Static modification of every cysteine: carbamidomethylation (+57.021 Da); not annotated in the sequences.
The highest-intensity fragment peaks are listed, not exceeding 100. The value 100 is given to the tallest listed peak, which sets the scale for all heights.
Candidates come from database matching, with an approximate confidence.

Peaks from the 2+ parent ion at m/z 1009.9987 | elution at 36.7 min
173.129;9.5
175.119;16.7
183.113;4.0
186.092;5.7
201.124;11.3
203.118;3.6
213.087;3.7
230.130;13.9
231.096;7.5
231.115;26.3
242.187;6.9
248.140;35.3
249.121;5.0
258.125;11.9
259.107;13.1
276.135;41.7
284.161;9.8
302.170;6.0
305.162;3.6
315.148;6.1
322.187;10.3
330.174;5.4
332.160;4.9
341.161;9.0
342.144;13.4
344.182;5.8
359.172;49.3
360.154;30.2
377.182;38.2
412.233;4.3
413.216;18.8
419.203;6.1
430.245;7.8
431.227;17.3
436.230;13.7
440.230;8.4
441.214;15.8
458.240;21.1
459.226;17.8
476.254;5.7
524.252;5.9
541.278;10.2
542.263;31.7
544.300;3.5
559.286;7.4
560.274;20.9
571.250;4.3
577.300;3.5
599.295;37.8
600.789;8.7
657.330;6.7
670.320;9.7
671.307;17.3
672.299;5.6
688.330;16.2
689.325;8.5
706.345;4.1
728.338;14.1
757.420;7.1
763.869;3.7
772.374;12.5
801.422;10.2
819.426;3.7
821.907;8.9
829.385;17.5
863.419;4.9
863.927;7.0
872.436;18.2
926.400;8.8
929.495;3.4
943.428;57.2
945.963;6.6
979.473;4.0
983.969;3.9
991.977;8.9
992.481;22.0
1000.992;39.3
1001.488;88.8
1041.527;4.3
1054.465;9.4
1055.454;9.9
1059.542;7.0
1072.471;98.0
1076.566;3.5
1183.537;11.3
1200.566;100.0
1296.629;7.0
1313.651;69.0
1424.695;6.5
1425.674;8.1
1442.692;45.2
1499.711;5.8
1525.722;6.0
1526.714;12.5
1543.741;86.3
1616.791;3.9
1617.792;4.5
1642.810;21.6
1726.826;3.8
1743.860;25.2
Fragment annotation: 173.129 int(TV-CO) | 175.119 y1 | 183.113 int(TV-H2O) | 201.124 int(TV) | 213.087 int(TE-H2O) | 231.096 int(TE) | 242.187 int(LK) | 248.140 a2 | 258.125 b2-H2O | 259.107 b2-NH3 | 276.135 b2 | 284.161 int(TVT-H2O) | 302.170 int(TVT) | 305.162 y2-NH3 | 322.187 y2 | 344.182 int(TEL) | 359.172 b3-H2O | 360.154 b3-NH3 | 377.182 b3 | 419.203 y3-NH3 | 436.230 y3 | 458.240 b4-H2O | 459.226 b4-NH3 | 476.254 b4 | 559.286 b5-H2O | 560.274 b5-NH3 | 577.300 b5 | 599.295 y4 | 600.789 y9^2+ | 657.330 y10^2+ | 688.330 b6-H2O | 706.345 b6 | 728.338 y5 | 772.374 y12^2+ | 801.422 b7-H2O | 819.426 b7 | 821.907 y13^2+ | 829.385 y6 | 863.419 y14-H2O^2+ | 863.927 y14-NH3^2+ | 872.436 y14^2+ | 926.400 y7-NH3 | 943.428 y7 | 945.963 y15^2+ | 1000.992 prec-H2O^2+ | 1001.488 prec-NH3^2+ | 1054.465 y8-H2O | 1055.454 y8-NH3 | 1059.542 b9-NH3 | 1072.471 y8 | 1076.566 b9 | 1183.537 y9-NH3 | 1200.566 y9 | 1296.629 y10-NH3 | 1313.651 y10 | 1424.695 y11-H2O | 1425.674 y11-NH3 | 1442.692 y11 | 1525.722 y12-H2O | 1526.714 y12-NH3 | 1543.741 y12 | 1642.810 y13 | 1726.826 y14-NH3 | 1743.860 y14
First choice: QFTVTELKENTEYNFR
Match confidence: almost certain
Modifications: none
Chemical formula: C90H135N23O30
Theoretical neutral mass: 2017.9745 Da
Mass error: +4.1 ppm
Backbone bonds with an ion: 15 of 15
Observed mass: 2017.983 Da
Order not fixed by the main ion series: none

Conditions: The specimen is from Sus scrofa domesticus. Conditions of this sample: material: decellularized heart extracellular matrix hydrogel. Digestion was done with trypsin. Recorded with HCD fragmentation (instrument: Q Exactive HF).